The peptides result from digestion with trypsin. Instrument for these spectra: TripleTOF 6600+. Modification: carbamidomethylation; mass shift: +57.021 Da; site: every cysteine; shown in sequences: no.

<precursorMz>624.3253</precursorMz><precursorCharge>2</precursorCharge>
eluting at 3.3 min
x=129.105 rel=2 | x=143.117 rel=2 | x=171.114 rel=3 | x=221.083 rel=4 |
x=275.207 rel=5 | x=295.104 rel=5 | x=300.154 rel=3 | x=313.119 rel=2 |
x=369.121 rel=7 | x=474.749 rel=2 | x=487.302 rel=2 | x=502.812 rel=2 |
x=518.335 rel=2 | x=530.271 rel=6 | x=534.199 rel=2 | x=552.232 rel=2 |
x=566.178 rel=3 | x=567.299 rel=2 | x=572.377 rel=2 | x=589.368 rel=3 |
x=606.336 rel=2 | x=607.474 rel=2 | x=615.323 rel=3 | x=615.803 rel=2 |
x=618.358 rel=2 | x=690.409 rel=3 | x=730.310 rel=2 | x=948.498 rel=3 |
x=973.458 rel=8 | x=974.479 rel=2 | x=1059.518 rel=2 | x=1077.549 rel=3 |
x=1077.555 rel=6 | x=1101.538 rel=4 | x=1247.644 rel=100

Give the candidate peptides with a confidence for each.
AVEEETAKDKK
Confidence: 0.99

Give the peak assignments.
143.117,a2
171.114,b2
275.207,y2
300.154,b3
474.749,y8++
518.335,y4
530.271,y9-H2O++
589.368,y5
615.323,precursor-H2O++
615.803,precursor-NH3++
690.409,y6
948.498,y8
973.458,b9
1059.518,y9-H2O
1077.549,y9
1101.538,b10
1247.644,precursor

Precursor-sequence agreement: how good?
The error is -3.6 ppm, given a calculated m/z of 624.3275.